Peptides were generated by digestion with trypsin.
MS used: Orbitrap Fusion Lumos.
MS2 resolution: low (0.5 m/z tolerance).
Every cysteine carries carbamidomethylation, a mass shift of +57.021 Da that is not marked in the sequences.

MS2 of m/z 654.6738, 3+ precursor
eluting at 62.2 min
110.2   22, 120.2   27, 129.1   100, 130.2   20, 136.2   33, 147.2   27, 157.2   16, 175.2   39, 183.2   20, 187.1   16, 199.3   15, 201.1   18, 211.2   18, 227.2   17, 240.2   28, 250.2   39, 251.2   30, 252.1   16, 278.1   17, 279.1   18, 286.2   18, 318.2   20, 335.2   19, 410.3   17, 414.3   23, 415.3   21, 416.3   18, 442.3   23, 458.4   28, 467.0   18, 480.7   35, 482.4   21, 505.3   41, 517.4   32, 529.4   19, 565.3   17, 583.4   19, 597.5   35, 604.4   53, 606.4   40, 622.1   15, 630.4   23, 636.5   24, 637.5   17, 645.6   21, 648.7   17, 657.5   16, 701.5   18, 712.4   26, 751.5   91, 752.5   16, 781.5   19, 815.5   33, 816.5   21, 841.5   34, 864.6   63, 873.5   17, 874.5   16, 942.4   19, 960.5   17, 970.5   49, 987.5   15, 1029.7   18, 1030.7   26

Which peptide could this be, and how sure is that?
REPVTEEEKLFVAVCR
Estimated probability: 99%

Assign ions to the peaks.
imm F at 120.2, a1 at 129.1, y1 at 175.2, b2 at 286.2, y2-17 at 318.2, y2 at 335.2, b4 at 482.4, y4 at 505.3, b5-18 at 565.3, b5 at 583.4, b10-18^2+ at 597.5, y5 at 604.4, b10^2+ at 606.4, precursor-18^3+ at 648.7, b6 at 712.4, y6 at 751.5, y6 isotope at 752.5, b7 at 841.5, y7 at 864.6, b8 at 970.5

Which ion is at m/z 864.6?
mz=864.6; ion=y7; description=the last 7 residues (LFVAVCR), charge 1+

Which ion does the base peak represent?
At m/z 129.1: a1, corresponding to the first residue (R), charge 1+, minus CO.

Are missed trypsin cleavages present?
Count: 2. Location: after R1 and K9.